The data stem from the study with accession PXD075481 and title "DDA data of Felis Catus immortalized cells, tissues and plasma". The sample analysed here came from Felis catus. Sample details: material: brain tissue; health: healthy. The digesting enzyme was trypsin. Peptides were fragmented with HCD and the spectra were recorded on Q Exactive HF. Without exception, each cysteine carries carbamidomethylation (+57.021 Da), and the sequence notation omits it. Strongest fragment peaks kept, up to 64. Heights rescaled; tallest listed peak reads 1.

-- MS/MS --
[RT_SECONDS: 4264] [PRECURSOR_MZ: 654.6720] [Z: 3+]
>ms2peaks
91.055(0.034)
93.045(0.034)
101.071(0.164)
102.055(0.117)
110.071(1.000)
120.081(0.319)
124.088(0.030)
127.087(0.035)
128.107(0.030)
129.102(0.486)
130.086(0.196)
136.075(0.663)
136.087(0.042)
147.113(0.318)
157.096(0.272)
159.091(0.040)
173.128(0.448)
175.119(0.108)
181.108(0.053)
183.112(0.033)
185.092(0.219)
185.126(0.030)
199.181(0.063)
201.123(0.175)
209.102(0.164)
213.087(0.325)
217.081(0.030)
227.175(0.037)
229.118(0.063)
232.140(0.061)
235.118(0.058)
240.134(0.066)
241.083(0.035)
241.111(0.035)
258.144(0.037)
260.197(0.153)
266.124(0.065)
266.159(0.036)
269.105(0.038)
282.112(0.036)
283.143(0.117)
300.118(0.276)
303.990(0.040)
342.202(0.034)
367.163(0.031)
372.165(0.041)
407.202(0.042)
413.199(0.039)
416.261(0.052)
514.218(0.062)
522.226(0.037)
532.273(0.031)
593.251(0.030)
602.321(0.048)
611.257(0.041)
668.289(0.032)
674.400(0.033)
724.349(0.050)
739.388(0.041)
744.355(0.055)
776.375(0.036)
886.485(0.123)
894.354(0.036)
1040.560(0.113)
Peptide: SPDLLMHQGPPDTAEIIK
Confidence: 90%
Modifications: none; Mass error: +0.7 ppm; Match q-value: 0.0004; Protein match: Alpha-ketoglutarate dehydrogenase subunit 4 (KGD4, A0ABI7XYJ1); Protein positions: 74-91; Observed mass: 1960.994 Da; Order not fixed by the main ion series: S1-P2, L5-Q8, G9-P10, P11-D12, T13-I16
Ions assigned: {"101.07": "Imm-Q", "102.06": "Imm-E", "110.07": "Imm-H", "129.10": "y1-18", "130.09": "y1-17", "147.11": "y1", "157.10": "a2", "185.09": "b2", "260.20": "y2", "300.12": "b3", "342.20": "DLL internal", "367.16": "GPPD internal", "413.20": "b4", "674.40": "y6", "776.38": "b7-18", "886.49": "y8", "1040.56": "y10"}